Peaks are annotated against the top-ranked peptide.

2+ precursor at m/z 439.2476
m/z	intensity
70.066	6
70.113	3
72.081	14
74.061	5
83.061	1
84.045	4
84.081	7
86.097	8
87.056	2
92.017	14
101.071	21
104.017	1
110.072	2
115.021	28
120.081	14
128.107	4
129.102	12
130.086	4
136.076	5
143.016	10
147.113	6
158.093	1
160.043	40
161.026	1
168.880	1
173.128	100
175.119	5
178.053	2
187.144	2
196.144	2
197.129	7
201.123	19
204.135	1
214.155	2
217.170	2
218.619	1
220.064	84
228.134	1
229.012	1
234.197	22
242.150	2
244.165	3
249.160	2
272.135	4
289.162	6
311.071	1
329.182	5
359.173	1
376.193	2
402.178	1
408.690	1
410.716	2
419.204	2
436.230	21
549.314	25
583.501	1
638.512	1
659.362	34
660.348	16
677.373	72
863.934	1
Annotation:
175.119 y1
289.162 y2
436.230 y3
549.314 y4
677.373 y5
201.123 b2
329.182 b3
158.093 y1-NH3
272.135 y2-NH3
419.204 y3-NH3
660.348 y5-NH3
74.061 a1
173.128 a2
214.155 int. QI-CO
228.134 int. VQ
242.150 int. QI
72.081 Imm-V
84.045 Imm-Q-NH3
86.097 Imm-L/I
87.056 Imm-N
101.071 Imm-Q
120.081 Imm-F
Top hit: TVQIFNR (confidence 99%)
Modified residues: none | Precursor mass error: -1.3 ppm | Share of listed intensity explained: 52% | Bond coverage: 5 of 6 | Protein match: Conserved repeat domain protein (Fjoh_3952, A5FCV7) | Neutral mass: 876.481 Da | Cleavage: one end was not made by the enzyme | Residues the ladder does not order: T1-V2

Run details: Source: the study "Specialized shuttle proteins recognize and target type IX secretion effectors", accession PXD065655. Sample organism: Flavobacterium johnsoniae. Proteins were proteolysed with trypsin. Run on Q Exactive Plus. Charge deconvolution was applied to those fragments whose charge was readable.